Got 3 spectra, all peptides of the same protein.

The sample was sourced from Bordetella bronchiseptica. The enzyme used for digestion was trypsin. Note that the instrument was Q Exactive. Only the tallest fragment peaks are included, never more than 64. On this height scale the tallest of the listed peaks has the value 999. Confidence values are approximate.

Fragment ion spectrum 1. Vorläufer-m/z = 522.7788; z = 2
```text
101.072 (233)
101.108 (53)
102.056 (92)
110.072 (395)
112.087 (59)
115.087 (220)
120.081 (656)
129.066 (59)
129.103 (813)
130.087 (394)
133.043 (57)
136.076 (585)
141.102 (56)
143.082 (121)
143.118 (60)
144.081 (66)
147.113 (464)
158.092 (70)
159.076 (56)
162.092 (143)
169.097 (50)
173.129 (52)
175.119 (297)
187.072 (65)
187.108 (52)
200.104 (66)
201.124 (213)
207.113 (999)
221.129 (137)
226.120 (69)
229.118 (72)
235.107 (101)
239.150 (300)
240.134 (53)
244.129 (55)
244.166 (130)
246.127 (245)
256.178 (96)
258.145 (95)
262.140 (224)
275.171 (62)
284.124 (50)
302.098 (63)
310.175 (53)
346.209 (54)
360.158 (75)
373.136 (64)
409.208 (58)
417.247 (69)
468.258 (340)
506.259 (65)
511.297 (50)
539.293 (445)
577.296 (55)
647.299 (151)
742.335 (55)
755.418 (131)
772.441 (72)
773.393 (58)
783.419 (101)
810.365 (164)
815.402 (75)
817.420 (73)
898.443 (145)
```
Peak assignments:
y1-H2O	129.10
F immonium	120.08
y1	147.11
b5	539.29
y1-NH3	130.09
b4	468.26
b2-NH3	239.15
y2	262.14
b8	898.44
a7	755.42
b7	783.42
b2	256.18
PFD internal	360.16
b4-NH3++	226.12
y4	506.26
R-NH3 immonium	112.09
y3	409.21
y2-H2O	244.13
y5	577.30
K immonium	101.11
PDA internal	284.12
a5	511.30
Sequence: VRPDAPFDK
Assignment confidence: almost certain, 99%

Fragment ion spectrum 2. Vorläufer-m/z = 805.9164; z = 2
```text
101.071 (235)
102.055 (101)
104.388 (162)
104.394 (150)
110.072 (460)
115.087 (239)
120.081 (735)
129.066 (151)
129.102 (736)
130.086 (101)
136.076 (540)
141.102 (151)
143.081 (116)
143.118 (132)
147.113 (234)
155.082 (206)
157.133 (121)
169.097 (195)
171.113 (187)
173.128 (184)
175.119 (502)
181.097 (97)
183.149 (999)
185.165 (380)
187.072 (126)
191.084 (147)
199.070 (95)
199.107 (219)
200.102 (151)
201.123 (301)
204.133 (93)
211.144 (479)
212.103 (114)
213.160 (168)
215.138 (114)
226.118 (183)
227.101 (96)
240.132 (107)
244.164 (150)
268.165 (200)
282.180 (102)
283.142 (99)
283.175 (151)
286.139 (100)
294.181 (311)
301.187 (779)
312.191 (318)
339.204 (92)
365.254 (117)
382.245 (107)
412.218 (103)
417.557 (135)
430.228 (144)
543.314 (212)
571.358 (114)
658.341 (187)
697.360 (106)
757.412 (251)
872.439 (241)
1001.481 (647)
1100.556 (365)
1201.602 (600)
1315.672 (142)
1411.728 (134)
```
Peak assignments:
y3	301.19
y1-H2O	129.10
y9	1001.48
y11	1201.60
y10	1100.56
PLT internal	312.19
PLT-H2O internal	294.18
y7	757.41
y8	872.44
a2	101.07
y1	147.11
y5	543.31
y6	658.34
GAP internal	226.12
b2	129.07
y3-H2O	283.18
b3	200.10
y2	244.16
y4	430.23
y13	1411.73
y13-H2O++	697.36
y4-H2O	412.22
APL internal	282.18
E immonium	102.06
y1-NH3	130.09
GAPL internal	339.20
Sequence: AGAPLTVEDVDLEGPK
Assignment confidence: almost certain, 99%

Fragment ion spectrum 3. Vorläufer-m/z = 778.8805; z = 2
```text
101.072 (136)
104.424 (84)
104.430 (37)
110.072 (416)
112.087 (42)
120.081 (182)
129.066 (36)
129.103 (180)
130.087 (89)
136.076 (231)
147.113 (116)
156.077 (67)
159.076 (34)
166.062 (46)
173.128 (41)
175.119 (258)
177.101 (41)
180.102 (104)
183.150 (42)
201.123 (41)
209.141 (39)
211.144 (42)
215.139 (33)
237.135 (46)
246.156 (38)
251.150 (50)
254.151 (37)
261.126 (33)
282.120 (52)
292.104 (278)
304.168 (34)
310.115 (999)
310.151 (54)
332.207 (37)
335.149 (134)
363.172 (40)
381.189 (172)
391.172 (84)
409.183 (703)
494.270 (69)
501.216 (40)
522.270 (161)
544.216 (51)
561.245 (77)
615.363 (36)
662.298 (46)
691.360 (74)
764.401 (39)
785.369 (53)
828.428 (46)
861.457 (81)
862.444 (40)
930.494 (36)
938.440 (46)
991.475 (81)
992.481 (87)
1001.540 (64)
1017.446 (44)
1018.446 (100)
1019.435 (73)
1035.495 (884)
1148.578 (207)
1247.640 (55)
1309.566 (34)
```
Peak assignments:
b3	310.12
y8	1035.50
b4	409.18
H immonium	110.07
b3-H2O	292.10
y1	175.12
Y immonium	136.08
y9	1148.58
a4	381.19
b5	522.27
y2	335.15
b4-H2O	391.17
y4	561.25
a5	494.27
y10	1247.64
a3	282.12
y4-NH3	544.22
HV internal	237.14
y5	662.30
y7	938.44
IP-CO internal	183.15
R-NH3 immonium	112.09
IP internal	211.14
HV-CO internal	209.14
Sequence: GDHVIPLYTPEC[+57.0215]R
Assignment confidence: almost certain, 99%

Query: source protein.
S-(hydroxymethyl)glutathione dehydrogenase (L490_4660, A0ABR4RK90).

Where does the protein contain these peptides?
AGAPLTVEDVDLEGPK (11-26), GDHVIPLYTPECR (81-93), VRPDAPFDK (155-163).

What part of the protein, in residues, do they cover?
The protein has 368 residues and they cover 38 of them (10%).